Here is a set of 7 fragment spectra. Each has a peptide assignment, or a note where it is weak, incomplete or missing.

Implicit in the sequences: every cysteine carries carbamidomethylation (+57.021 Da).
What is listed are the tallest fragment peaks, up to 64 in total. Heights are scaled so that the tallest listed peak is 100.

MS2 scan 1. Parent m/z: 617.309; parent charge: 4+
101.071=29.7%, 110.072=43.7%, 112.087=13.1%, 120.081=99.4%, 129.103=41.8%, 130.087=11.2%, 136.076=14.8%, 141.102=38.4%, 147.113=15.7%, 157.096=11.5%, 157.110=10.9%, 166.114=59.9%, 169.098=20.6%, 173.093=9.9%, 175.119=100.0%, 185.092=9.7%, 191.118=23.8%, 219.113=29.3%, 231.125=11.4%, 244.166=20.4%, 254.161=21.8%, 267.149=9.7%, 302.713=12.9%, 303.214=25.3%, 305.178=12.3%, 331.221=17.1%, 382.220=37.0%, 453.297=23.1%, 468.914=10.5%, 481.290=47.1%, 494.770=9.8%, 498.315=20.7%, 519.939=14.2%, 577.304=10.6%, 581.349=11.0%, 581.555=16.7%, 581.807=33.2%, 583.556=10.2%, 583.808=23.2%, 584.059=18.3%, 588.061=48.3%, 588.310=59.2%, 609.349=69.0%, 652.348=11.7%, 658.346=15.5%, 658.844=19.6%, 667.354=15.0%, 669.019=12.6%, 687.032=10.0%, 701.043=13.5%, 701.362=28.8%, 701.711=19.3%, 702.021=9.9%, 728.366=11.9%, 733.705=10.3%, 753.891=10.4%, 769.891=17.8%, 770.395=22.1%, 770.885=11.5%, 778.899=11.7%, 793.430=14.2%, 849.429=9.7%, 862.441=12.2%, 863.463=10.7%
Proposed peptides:
- RPQVQPSTS[Phospho]APTRPSSYVDRR with an M+1 precursor [long shot]
- RPQVQPST[Phospho]SAPTRPSSYVDRR with an M+1 precursor [long shot]
- RPQVQPSTSAPTRPSS[Phospho]YVDRR with an M+1 precursor [long shot]
- RPQVQPSTSAPTRPS[Phospho]SYVDRR with an M+1 precursor [long shot]
Explained peaks (best match):
101.071=29.7% "imm Q", 110.072=43.7% "none", 112.087=13.1% "imm R-17", 120.081=99.4% "none", 129.103=41.8% "none", 130.087=11.2% "none", 136.076=14.8% "imm Y", 141.102=38.4% "none", 147.113=15.7% "none", 157.096=11.5% "none", 157.110=10.9% "y1-18", 166.114=59.9% "y2^2", 169.098=20.6% "none", 173.093=9.9% "none", 175.119=100.0% "y1", 185.092=9.7% "none", 191.118=23.8% "none", 219.113=29.3% "none", 231.125=11.4% "none", 244.166=20.4% "none", 254.161=21.8% "b2", 267.149=9.7% "none", 302.713=12.9% "none", 303.214=25.3% "none", 305.178=12.3% "b5^2", 331.221=17.1% "y2", 382.220=37.0% "b3", 453.297=23.1% "a4", 468.914=10.5% "y12^3", 481.290=47.1% "b4", 494.770=9.8% "none", 498.315=20.7% "none", 519.939=14.2% "none", 577.304=10.6% "none", 581.349=11.0% "a5", 581.555=16.7% "none", 581.807=33.2% "none", 583.556=10.2% "none", 583.808=23.2% "none", 584.059=18.3% "none", 588.061=48.3% "none", 588.310=59.2% "none", 609.349=69.0% "b5", 652.348=11.7% "none", 658.346=15.5% "y11-18^2", 658.844=19.6% "y11-17^2", 667.354=15.0% "y11^2", 669.019=12.6% "none", 687.032=10.0% "none", 701.043=13.5% "none", 701.362=28.8% "none", 701.711=19.3% "none", 702.021=9.9% "none", 728.366=11.9% "none", 733.705=10.3% "none", 753.891=10.4% "none", 769.891=17.8% "none", 770.395=22.1% "none", 770.885=11.5% "none", 778.899=11.7% "none", 793.430=14.2% "b7", 849.429=9.7% "none", 862.441=12.2% "none", 863.463=10.7% "none"

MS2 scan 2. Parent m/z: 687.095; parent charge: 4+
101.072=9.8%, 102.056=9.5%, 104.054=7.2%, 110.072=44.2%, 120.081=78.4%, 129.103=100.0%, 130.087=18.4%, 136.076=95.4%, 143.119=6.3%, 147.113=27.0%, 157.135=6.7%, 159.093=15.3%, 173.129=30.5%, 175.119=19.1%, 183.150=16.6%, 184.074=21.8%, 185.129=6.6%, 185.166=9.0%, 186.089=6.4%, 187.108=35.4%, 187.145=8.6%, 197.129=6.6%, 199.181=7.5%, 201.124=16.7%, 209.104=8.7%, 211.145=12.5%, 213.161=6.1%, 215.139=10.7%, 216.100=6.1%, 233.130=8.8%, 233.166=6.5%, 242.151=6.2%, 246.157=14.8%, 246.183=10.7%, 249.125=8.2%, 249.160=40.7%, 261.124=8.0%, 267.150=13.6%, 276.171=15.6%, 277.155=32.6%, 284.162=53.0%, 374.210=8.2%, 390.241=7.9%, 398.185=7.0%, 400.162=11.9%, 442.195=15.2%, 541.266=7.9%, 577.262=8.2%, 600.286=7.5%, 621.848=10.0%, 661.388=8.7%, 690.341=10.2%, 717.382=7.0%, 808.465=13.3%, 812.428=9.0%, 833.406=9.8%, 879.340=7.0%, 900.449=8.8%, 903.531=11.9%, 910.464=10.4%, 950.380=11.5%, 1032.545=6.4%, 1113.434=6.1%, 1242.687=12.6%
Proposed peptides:
- KFEDDEDAYIFKPISHFTQSVVK with an M+2 precursor [near certain]
PTMs: none; Explained intensity: 49%; Protein match: U5 small nuclear ribonucleoprotein component (NCU02572, Q7SHP3)
Explained peaks:
101.072=9.8% "imm Q", 102.056=9.5% "imm E", 104.054=7.2% "none", 110.072=44.2% "imm H", 120.081=78.4% "imm F", 129.103=100.0% "y1-18", 130.087=18.4% "y1-17", 136.076=95.4% "imm Y", 143.119=6.3% "none", 147.113=27.0% "y1", 157.135=6.7% "none", 159.093=15.3% "none", 173.129=30.5% "y3^2", 175.119=19.1% "none", 183.150=16.6% "none", 184.074=21.8% "none", 185.129=6.6% "none", 185.166=9.0% "none", 186.089=6.4% "none", 187.108=35.4% "none", 187.145=8.6% "none", 197.129=6.6% "none", 199.181=7.5% "none", 201.124=16.7% "none", 209.104=8.7% "none", 211.145=12.5% "none", 213.161=6.1% "none", 215.139=10.7% "none", 216.100=6.1% "none", 233.130=8.8% "none", 233.166=6.5% "none", 242.151=6.2% "none", 246.157=14.8% "none", 246.183=10.7% "y2", 249.125=8.2% "none", 249.160=40.7% "none", 261.124=8.0% "none", 267.150=13.6% "none", 276.171=15.6% "b2", 277.155=32.6% "none", 284.162=53.0% "none", 374.210=8.2% "none", 390.241=7.9% "none", 398.185=7.0% "none", 400.162=11.9% "none", 442.195=15.2% "none", 541.266=7.9% "none", 577.262=8.2% "none", 600.286=7.5% "b15^3", 621.848=10.0% "y11^2", 661.388=8.7% "y6", 690.341=10.2% "none", 717.382=7.0% "none", 808.465=13.3% "y7", 812.428=9.0% "none", 833.406=9.8% "b21^3", 879.340=7.0% "b7", 900.449=8.8% "none", 903.531=11.9% "none", 910.464=10.4% "none", 950.380=11.5% "b8", 1032.545=6.4% "y9", 1113.434=6.1% "b9", 1242.687=12.6% "y11"

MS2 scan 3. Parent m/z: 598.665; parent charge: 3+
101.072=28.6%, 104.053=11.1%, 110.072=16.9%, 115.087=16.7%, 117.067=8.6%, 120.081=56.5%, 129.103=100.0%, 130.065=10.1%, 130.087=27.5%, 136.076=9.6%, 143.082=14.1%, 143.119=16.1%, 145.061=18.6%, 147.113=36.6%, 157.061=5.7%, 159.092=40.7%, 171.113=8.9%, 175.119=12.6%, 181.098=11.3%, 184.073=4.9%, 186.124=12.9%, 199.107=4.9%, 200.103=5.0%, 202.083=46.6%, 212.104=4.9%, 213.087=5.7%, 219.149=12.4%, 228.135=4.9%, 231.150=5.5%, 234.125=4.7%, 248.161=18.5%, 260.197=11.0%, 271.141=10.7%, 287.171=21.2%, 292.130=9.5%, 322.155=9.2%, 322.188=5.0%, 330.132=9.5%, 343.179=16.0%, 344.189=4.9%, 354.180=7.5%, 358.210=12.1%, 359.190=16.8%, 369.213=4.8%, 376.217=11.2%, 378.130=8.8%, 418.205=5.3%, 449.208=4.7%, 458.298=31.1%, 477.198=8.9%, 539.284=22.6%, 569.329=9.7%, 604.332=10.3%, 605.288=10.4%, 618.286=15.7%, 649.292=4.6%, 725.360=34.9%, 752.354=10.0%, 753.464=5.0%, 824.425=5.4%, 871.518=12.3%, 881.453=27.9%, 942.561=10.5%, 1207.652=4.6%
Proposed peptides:
- KFVDDFVAGKVEPTIK with an M+1 precursor [very likely]
PTMs: none; Explained intensity: 38%; Protein match: Protein disulfide-isomerase (NCU09223, Q7S399)
Explained peaks:
101.072=28.6% "none", 104.053=11.1% "none", 110.072=16.9% "none", 115.087=16.7% "none", 117.067=8.6% "none", 120.081=56.5% "imm F", 129.103=100.0% "y1-18", 130.065=10.1% "none", 130.087=27.5% "y1-17", 136.076=9.6% "none", 143.082=14.1% "none", 143.119=16.1% "none", 145.061=18.6% "none", 147.113=36.6% "y1", 157.061=5.7% "none", 159.092=40.7% "none", 171.113=8.9% "none", 175.119=12.6% "none", 181.098=11.3% "none", 184.073=4.9% "none", 186.124=12.9% "none", 199.107=4.9% "none", 200.103=5.0% "none", 202.083=46.6% "none", 212.104=4.9% "none", 213.087=5.7% "none", 219.149=12.4% "none", 228.135=4.9% "internal-VAG", 231.150=5.5% "none", 234.125=4.7% "none", 248.161=18.5% "none", 260.197=11.0% "y2", 271.141=10.7% "none", 287.171=21.2% "none", 292.130=9.5% "none", 322.155=9.2% "none", 322.188=5.0% "none", 330.132=9.5% "internal-VDD", 343.179=16.0% "none", 344.189=4.9% "none", 354.180=7.5% "none", 358.210=12.1% "b3-17", 359.190=16.8% "none", 369.213=4.8% "none", 376.217=11.2% "none", 378.130=8.8% "internal-DDF", 418.205=5.3% "none", 449.208=4.7% "none", 458.298=31.1% "y4", 477.198=8.9% "internal-FVDD", 539.284=22.6% "none", 569.329=9.7% "y5-18", 604.332=10.3% "none", 605.288=10.4% "b5", 618.286=15.7% "none", 649.292=4.6% "none", 725.360=34.9% "none", 752.354=10.0% "b6", 753.464=5.0% "none", 824.425=5.4% "y15-17^2", 871.518=12.3% "y8", 881.453=27.9% "none", 942.561=10.5% "y9", 1207.652=4.6% "none"

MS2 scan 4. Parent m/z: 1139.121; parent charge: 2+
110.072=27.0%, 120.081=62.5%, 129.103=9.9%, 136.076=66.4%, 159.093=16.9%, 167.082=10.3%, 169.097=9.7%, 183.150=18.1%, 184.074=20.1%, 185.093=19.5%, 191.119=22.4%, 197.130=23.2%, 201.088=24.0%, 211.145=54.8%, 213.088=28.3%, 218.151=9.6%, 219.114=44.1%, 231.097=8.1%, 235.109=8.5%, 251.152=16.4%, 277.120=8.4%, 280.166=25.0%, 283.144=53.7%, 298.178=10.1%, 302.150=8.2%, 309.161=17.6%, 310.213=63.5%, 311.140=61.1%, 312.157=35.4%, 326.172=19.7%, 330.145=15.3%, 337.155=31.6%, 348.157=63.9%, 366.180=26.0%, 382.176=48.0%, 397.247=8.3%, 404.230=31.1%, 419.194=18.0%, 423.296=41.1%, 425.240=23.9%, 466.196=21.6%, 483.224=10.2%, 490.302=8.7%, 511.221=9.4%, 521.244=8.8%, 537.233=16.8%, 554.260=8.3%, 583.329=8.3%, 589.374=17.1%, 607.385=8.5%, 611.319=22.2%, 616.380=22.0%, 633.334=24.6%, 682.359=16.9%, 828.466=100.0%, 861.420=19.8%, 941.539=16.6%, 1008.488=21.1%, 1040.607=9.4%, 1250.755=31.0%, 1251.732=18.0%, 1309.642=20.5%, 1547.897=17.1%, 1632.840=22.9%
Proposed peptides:
- YFAEFAPSLPLVIPDVLWAK with an M+1 precursor [near certain]
PTMs: none; Explained intensity: 60%; Protein match: Ubiquinone biosynthesis protein (stk-27, Q7RVU8)
Explained peaks:
110.072=27.0% "none", 120.081=62.5% "imm F", 129.103=9.9% "y1-18", 136.076=66.4% "imm Y", 159.093=16.9% "imm W", 167.082=10.3% "none", 169.097=9.7% "none", 183.150=18.1% "none", 184.074=20.1% "none", 185.093=19.5% "none", 191.119=22.4% "none", 197.130=23.2% "none", 201.088=24.0% "none", 211.145=54.8% "none", 213.088=28.3% "none", 218.151=9.6% "y2", 219.114=44.1% "none", 231.097=8.1% "none", 235.109=8.5% "none", 251.152=16.4% "none", 277.120=8.4% "none", 280.166=25.0% "internal-PSL-18", 283.144=53.7% "a2", 298.178=10.1% "internal-PSL", 302.150=8.2% "none", 309.161=17.6% "none", 310.213=63.5% "internal-PLV", 311.140=61.1% "b2", 312.157=35.4% "internal-PDV", 326.172=19.7% "internal-IPD", 330.145=15.3% "internal-FAE-18", 337.155=31.6% "none", 348.157=63.9% "internal-FAE", 366.180=26.0% "none", 382.176=48.0% "b3", 397.247=8.3% "none", 404.230=31.1% "y3", 419.194=18.0% "internal-AEFA", 423.296=41.1% "internal-LPLV", 425.240=23.9% "internal-VIPD", 466.196=21.6% "none", 483.224=10.2% "a4", 490.302=8.7% "none", 511.221=9.4% "b4", 521.244=8.8% "none", 537.233=16.8% "none", 554.260=8.3% "none", 583.329=8.3% "none", 589.374=17.1% "none", 607.385=8.5% "internal-PSLPLV", 611.319=22.2% "internal-PDVLW", 616.380=22.0% "y5", 633.334=24.6% "none", 682.359=16.9% "internal-PDVLWA", 828.466=100.0% "y7", 861.420=19.8% "none", 941.539=16.6% "y8", 1008.488=21.1% "b9-18", 1040.607=9.4% "y9", 1250.755=31.0% "y11", 1251.732=18.0% "none", 1309.642=20.5% "none", 1547.897=17.1% "y14", 1632.840=22.9% "none"

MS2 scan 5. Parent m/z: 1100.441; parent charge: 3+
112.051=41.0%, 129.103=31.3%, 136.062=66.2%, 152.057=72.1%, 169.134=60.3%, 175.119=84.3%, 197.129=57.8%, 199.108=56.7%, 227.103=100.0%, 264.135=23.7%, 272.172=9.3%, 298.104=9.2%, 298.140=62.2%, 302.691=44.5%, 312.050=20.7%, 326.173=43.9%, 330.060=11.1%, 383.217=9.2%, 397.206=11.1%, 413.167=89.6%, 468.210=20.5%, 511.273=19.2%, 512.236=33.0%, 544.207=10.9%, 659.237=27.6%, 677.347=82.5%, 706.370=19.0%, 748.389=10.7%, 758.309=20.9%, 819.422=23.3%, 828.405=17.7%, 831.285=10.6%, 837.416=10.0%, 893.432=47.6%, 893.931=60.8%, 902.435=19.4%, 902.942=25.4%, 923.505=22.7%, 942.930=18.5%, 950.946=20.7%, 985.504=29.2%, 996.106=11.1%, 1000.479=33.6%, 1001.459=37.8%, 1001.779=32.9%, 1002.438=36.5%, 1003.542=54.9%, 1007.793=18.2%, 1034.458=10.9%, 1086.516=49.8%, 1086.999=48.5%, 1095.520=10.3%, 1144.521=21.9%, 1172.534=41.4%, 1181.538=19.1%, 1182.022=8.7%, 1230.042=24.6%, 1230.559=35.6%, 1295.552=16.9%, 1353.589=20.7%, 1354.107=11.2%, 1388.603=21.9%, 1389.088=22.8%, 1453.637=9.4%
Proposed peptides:
- VPEADMDGDGDVDMGGEAARQPS[Phospho]AAPS[Phospho]QAHR with an M+2 precursor [very likely]
PTMs: phosphorylation on S23 and phosphorylation on S27; Explained intensity: 31%; Protein match: DNA replication licensing factor MCM6 (NCU05194, Q7S9D8)
Explained peaks:
112.051=41.0% "none", 129.103=31.3% "none", 136.062=66.2% "none", 152.057=72.1% "none", 169.134=60.3% "a2", 175.119=84.3% "y1", 197.129=57.8% "b2", 199.108=56.7% "none", 227.103=100.0% "none", 264.135=23.7% "none", 272.172=9.3% "none", 298.104=9.2% "none", 298.140=62.2% "internal-PEA", 302.691=44.5% "none", 312.050=20.7% "none", 326.173=43.9% "b3", 330.060=11.1% "none", 383.217=9.2% "y3", 397.206=11.1% "b4", 413.167=89.6% "internal-PEAD", 468.210=20.5% "none", 511.273=19.2% "y4", 512.236=33.0% "b5", 544.207=10.9% "internal-PEADM", 659.237=27.6% "internal-PEADMD", 677.347=82.5% "y6-98", 706.370=19.0% "none", 748.389=10.7% "y7-98", 758.309=20.9% "b7", 819.422=23.3% "y8-98", 828.405=17.7% "none", 831.285=10.6% "none", 837.416=10.0% "none", 893.432=47.6% "none", 893.931=60.8% "none", 902.435=19.4% "none", 902.942=25.4% "none", 923.505=22.7% "none", 942.930=18.5% "none", 950.946=20.7% "none", 985.504=29.2% "none", 996.106=11.1% "none", 1000.479=33.6% "none", 1001.459=37.8% "none", 1001.779=32.9% "none", 1002.438=36.5% "none", 1003.542=54.9% "none", 1007.793=18.2% "none", 1034.458=10.9% "none", 1086.516=49.8% "none", 1086.999=48.5% "none", 1095.520=10.3% "none", 1144.521=21.9% "none", 1172.534=41.4% "none", 1181.538=19.1% "none", 1182.022=8.7% "none", 1230.042=24.6% "none", 1230.559=35.6% "none", 1295.552=16.9% "none", 1353.589=20.7% "none", 1354.107=11.2% "none", 1388.603=21.9% "none", 1389.088=22.8% "none", 1453.637=9.4% "none"

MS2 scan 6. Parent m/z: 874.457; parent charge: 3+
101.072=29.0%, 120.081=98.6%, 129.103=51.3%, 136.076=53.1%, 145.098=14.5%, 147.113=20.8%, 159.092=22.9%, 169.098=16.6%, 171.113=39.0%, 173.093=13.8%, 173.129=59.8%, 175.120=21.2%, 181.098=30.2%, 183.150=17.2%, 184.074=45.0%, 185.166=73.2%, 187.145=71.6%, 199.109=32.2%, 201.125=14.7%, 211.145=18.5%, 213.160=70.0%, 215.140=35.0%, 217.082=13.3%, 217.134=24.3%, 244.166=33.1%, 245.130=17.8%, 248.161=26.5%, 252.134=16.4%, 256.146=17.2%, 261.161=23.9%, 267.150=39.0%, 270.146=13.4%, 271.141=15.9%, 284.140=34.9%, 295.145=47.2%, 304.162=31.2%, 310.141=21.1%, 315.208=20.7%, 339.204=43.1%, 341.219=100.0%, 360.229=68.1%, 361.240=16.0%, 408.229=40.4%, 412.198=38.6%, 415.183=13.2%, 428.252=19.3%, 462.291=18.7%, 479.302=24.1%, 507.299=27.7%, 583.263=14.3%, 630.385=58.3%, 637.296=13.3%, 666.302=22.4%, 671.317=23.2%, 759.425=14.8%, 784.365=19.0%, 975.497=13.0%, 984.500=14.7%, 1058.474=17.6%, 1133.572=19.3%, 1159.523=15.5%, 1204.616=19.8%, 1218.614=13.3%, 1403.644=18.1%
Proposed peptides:
- VIFFLPWQGNTIAGTTDEPATITK with an M+1 precursor [toss-up]
- VIFFLPWQGN[Deamidated]TIAGTTDEPATITK [long shot]
- VIFFLPWQ[Deamidated]GNTIAGTTDEPATITK [long shot]
Protein match: glycerol-3-phosphate dehydrogenase (NCU05454, F5HHQ6)
Explained peaks (best match):
101.072=29.0% "imm Q", 120.081=98.6% "imm F", 129.103=51.3% "y1-18", 136.076=53.1% "none", 145.098=14.5% "none", 147.113=20.8% "y1", 159.092=22.9% "imm W", 169.098=16.6% "none", 171.113=39.0% "none", 173.093=13.8% "none", 173.129=59.8% "none", 175.120=21.2% "none", 181.098=30.2% "none", 183.150=17.2% "none", 184.074=45.0% "none", 185.166=73.2% "a2", 187.145=71.6% "none", 199.109=32.2% "none", 201.125=14.7% "none", 211.145=18.5% "none", 213.160=70.0% "b2", 215.140=35.0% "none", 217.082=13.3% "none", 217.134=24.3% "none", 244.166=33.1% "none", 245.130=17.8% "none", 248.161=26.5% "y2", 252.134=16.4% "internal-PAT-18", 256.146=17.2% "none", 261.161=23.9% "none", 267.150=39.0% "none", 270.146=13.4% "internal-PAT", 271.141=15.9% "none", 284.140=34.9% "none", 295.145=47.2% "none", 304.162=31.2% "none", 310.141=21.1% "none", 315.208=20.7% "none", 339.204=43.1% "none", 341.219=100.0% "none", 360.229=68.1% "b3", 361.240=16.0% "y3", 408.229=40.4% "internal-IFF", 412.198=38.6% "internal-PWQ", 415.183=13.2% "none", 428.252=19.3% "none", 462.291=18.7% "y4", 479.302=24.1% "a4", 507.299=27.7% "b4", 583.263=14.3% "internal-PWQGN", 630.385=58.3% "y6", 637.296=13.3% "none", 666.302=22.4% "none", 671.317=23.2% "none", 759.425=14.8% "y7", 784.365=19.0% "none", 975.497=13.0% "y9", 984.500=14.7% "none", 1058.474=17.6% "none", 1133.572=19.3% "y11", 1159.523=15.5% "none", 1204.616=19.8% "y12", 1218.614=13.3% "none", 1403.644=18.1% "none"

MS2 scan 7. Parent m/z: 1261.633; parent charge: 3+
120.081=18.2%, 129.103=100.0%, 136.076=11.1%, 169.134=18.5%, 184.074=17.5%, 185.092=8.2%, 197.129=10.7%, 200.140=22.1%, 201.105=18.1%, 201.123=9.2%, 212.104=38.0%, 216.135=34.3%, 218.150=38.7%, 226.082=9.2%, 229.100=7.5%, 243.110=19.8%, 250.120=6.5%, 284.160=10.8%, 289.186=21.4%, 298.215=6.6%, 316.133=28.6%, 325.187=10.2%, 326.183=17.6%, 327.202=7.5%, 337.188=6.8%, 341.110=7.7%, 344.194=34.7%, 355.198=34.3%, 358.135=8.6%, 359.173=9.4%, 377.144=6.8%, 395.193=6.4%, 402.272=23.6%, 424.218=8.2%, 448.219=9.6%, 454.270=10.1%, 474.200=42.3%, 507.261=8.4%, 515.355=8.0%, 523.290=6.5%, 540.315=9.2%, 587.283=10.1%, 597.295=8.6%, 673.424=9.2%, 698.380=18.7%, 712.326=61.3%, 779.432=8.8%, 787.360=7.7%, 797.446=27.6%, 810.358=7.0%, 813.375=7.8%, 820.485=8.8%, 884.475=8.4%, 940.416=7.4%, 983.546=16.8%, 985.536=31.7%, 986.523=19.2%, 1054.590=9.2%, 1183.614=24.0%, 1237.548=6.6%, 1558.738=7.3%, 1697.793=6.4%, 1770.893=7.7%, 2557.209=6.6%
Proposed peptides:
- QPVSAVSTPSGQTVNQDPMSPN[Deamidated]FDIEAYFSALLAKA with an M+1 precursor [toss-up]
- QPVSAVSTPSGQTVNQDPMSPNFDIEAYFSALLAKA with an M+2 precursor [long shot]
- QPVSAVSTPSGQTVN[Deamidated]QDPMSPNFDIEAYFSALLAKA with an M+1 precursor [long shot]
Explained peaks (best match):
120.081=18.2% "imm F", 129.103=100.0% "none", 136.076=11.1% "imm Y", 169.134=18.5% "none", 184.074=17.5% "none", 185.092=8.2% "none", 197.129=10.7% "none", 200.140=22.1% "y2-18", 201.105=18.1% "none", 201.123=9.2% "y2-17", 212.104=38.0% "none", 216.135=34.3% "none", 218.150=38.7% "y2", 226.082=9.2% "none", 229.100=7.5% "none", 243.110=19.8% "none", 250.120=6.5% "none", 284.160=10.8% "internal-PVS", 289.186=21.4% "y3", 298.215=6.6% "none", 316.133=28.6% "internal-PMS", 325.187=10.2% "b3", 326.183=17.6% "none", 327.202=7.5% "none", 337.188=6.8% "none", 341.110=7.7% "none", 344.194=34.7% "none", 355.198=34.3% "internal-PVSA", 358.135=8.6% "internal-NQD", 359.173=9.4% "none", 377.144=6.8% "none", 395.193=6.4% "b4-17", 402.272=23.6% "y4", 424.218=8.2% "none", 448.219=9.6% "none", 454.270=10.1% "none", 474.200=42.3% "none", 507.261=8.4% "none", 515.355=8.0% "y5", 523.290=6.5% "none", 540.315=9.2% "none", 587.283=10.1% "none", 597.295=8.6% "none", 673.424=9.2% "y7", 698.380=18.7% "none", 712.326=61.3% "none", 779.432=8.8% "none", 787.360=7.7% "none", 797.446=27.6% "none", 810.358=7.0% "none", 813.375=7.8% "none", 820.485=8.8% "y8", 884.475=8.4% "none", 940.416=7.4% "none", 983.546=16.8% "y9", 985.536=31.7% "none", 986.523=19.2% "none", 1054.590=9.2% "y10", 1183.614=24.0% "none", 1237.548=6.6% "none", 1558.738=7.3% "none", 1697.793=6.4% "none", 1770.893=7.7% "y16", 2557.209=6.6% "none"

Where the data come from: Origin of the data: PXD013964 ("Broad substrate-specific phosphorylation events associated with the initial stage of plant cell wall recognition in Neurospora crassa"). Organism of origin: Neurospora crassa. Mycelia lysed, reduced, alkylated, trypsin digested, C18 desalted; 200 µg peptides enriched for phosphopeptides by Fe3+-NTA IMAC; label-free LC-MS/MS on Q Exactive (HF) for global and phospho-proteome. Digest: trypsin.